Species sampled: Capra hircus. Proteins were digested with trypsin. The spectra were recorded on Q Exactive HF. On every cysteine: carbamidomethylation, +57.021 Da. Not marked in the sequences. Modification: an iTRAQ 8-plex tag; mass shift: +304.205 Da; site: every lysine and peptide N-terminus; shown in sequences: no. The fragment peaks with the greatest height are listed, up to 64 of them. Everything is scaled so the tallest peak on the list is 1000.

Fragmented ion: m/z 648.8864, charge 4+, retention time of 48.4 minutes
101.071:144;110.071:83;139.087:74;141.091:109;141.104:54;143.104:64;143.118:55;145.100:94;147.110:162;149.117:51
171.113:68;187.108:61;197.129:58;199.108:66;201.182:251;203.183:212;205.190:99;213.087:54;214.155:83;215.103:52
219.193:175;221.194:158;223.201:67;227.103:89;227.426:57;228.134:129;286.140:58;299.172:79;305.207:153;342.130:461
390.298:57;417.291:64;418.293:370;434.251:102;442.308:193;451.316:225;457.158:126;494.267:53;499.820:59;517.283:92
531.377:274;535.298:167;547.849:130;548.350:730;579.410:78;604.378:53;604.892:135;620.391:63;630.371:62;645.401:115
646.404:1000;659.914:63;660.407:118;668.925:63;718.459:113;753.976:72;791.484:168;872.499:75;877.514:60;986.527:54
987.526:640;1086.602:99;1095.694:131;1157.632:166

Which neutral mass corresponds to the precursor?
Multiplying (m/z − 1.00728) by 4 gives a neutral mass of 2591.516 Da.

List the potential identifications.
LLDPEDVAVQLPDKK - very high, 99%

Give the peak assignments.
y1 451.316
y2(2+) 442.308
y3(2+) 499.820
y4 1095.694
y4(2+) 548.350
y5(2+) 604.892
y6(2+) 668.925
y7(2+) 718.459
y8(2+) 753.976
b1 418.293
b2 531.377
b3 646.404
b5 872.499
b6 987.526
b7 1086.602
b8 1157.632
y6-H2O(2+) 659.914
y6-NH3(2+) 660.407
a1 390.298
int(VA-CO) 143.118
int(VA) 171.113
int(DV-CO) 187.108
int(PE-CO) 199.108
int(DP) 213.087
int(DV) 215.103
int(PE) 227.103
int(VQ) 228.134
int(DVA) 286.140
int(AVQ) 299.172
int(DPE) 342.130
int(DPED) 457.158
Imm-Q 101.071